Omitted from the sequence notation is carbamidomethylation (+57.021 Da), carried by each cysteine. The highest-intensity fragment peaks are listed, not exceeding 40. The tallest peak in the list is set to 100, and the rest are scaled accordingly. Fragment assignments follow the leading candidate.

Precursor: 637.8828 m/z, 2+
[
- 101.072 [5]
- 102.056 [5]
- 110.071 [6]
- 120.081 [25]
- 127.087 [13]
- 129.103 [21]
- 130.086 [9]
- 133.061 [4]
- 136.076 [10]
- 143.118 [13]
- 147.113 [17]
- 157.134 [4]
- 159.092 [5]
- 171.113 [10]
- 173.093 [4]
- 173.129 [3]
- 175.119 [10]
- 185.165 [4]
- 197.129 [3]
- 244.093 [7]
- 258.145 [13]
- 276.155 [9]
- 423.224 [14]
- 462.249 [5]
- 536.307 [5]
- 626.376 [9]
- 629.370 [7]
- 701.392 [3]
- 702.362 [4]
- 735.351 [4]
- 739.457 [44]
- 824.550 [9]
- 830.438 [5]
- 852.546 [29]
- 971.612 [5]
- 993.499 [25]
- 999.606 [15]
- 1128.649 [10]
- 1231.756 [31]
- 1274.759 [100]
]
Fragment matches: 147.113 (y1 +K), 276.155 (y2 +E), 423.224 (y3 +F), 536.307 (y4 +I), 626.376 (b5), 739.457 (b6 +L), 852.546 (b7 +I), 999.606 (b8 +F), 1128.649 (b9 +E), 129.103 (y1-H2O), 130.086 (y1-NH3), 258.145 (y2-H2O), 824.550 (a7), 971.612 (a8), 629.370 (prec-NH3²⁺), 1274.759 (prec), 102.056 (imm(E)), 120.081 (imm(F))
Hits:
#1 RK[Carbamyl]NIALIFEK, probability 85%
#2 another sequence or form, probability 15%
Modified residues: carbamylation on K2
Precursor mass error: +0.3 ppm
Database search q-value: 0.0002
From protein: Ornithine carbamoyltransferase, catabolic (arcB, P08308)
Measured neutral mass: 1273.751 Da

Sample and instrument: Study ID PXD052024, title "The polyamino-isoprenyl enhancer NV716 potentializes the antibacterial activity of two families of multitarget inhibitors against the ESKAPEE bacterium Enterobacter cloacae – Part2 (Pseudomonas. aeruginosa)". In terms of species, the sample is from Pseudomonas aeruginosa BWHPSA046. The sample: strain: PAO1; material: total cell lysate; extract: streptavidin enrichment of desthiobiotin-clicked proteins. Proteins were proteolysed with trypsin. Instrument | Q Exactive Plus. Processing: isotope clusters collapsed and converted to charge 1; other peaks left as measured.